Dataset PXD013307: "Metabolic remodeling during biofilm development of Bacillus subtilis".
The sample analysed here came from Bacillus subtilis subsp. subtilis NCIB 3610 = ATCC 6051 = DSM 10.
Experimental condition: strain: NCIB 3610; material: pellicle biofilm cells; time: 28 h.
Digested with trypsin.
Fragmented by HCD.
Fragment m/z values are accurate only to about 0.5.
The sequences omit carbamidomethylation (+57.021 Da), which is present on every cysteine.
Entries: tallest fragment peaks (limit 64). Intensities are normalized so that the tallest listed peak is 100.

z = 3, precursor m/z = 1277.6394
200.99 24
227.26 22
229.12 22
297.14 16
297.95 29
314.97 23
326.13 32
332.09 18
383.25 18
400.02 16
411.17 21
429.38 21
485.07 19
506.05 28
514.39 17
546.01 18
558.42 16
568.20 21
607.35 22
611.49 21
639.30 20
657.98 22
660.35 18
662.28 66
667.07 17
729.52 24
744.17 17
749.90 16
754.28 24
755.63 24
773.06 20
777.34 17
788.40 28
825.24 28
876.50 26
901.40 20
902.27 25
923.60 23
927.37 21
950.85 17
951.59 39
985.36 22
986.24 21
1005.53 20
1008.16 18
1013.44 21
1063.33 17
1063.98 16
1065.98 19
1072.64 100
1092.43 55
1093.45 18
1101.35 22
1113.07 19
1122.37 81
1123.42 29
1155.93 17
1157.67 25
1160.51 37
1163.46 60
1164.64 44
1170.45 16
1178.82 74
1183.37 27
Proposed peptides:
1. MDHEDTHLGKVEIAPEVIEVIAGIAASEVDGVAEMR, 90%
Precursor error: +2.5 ppm
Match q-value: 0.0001
Protein match: Uncharacterized protein YqhY (yqhY, P54519)
Position in protein: 9-44
Precursor neutral mass: 3829.896 Da
Residues whose order the peaks leave open: M1-I18, A22-A25, G31-V32, A33-R36
Peaks accounted for: y4+ (506.05); y6+ (662.28); y7+ (777.34); y8+ (876.50); y9+ (1005.53); y10+ (1092.43); y11+ (1163.46); b18++ (1008.16); b19++ (1072.64); b20++ (1122.37); b21++ (1178.82); b17++ or y28+++ (951.59); y10+ iso1 (1093.45); y11+ iso1 (1164.64)